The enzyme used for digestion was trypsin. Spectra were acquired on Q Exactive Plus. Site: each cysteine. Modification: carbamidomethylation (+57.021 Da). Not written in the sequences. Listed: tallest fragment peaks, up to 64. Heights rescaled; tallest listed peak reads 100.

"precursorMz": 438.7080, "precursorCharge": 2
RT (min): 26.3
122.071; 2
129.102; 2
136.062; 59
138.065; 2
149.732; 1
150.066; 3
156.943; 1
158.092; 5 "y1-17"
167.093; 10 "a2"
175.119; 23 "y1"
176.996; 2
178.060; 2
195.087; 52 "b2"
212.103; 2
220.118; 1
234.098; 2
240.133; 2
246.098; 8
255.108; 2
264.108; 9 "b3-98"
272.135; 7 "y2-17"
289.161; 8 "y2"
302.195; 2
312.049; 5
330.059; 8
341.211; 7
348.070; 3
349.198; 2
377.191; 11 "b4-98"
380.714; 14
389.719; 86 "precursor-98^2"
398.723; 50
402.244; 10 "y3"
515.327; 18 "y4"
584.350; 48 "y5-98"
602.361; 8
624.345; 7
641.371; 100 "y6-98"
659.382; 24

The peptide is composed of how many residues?
7 residues.

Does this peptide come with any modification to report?
Yes, modified as follows: phosphorylation on S3.

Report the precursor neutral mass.
The expression (m/z − 1.00728) × 2 evaluates to 875.401 Da.

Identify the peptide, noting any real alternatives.
HGS(ph)ILNR, 0.99

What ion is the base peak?
m/z 641.371 is assigned as y6-98, that is, the last 6 residues (GSILNR), charge 1+ after loss of phosphoric acid.

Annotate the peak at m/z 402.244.
Peak at m/z 402.244, assigned y3: the last 3 residues (LNR), charge 1+.

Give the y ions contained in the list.
y1, y2, y3 and y4.

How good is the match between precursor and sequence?
Error 0.0 ppm vs. calculated m/z 438.7080.